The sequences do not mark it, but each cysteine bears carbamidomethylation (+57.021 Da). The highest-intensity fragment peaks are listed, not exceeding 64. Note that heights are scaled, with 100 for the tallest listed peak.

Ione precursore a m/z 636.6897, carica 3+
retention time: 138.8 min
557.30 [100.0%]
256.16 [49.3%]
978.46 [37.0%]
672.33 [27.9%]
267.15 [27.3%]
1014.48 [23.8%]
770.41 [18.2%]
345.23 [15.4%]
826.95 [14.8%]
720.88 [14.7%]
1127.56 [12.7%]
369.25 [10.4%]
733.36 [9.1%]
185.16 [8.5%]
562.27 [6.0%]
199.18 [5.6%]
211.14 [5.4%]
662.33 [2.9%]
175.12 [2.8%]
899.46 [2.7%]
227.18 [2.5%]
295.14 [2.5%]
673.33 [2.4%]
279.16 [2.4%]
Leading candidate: AAILVANKIDNIDPDVAR, confident
Formula: C83H142N24O27
Precursor mass error: -0.2 ppm
Source protein: GTPase Der (der, Q88PJ3)
Residues: 112-129
Taxon: Pseudomonas putida
Neutral mass: 1907.047 Da
Order not fixed by the main ion series: A1-I3, A6-K8, N11-I12, P14-D15, V16-A17
Ions assigned: {"175.12": "y1", "199.18": "IL-CO internal", "227.18": "IL internal", "256.16": "b3", "279.16": "y5^2", "345.23": "y3", "369.25": "b4", "557.30": "y5", "672.33": "y6", "720.88": "y13^2", "770.41": "y14^2", "826.95": "y15^2", "899.46": "y8", "1014.48": "y9", "1127.56": "y10"}

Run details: Sample: Pseudomonas putida KT2440. Sample details: strain: PaW85 (KT2440 isogenic); material: whole cells; genotype: wild type; medium: M9 glucose + casamino acids; time: mid-log phase. Proteolytic enzyme: trypsin. Acquisition instrument: LTQ Orbitrap XL.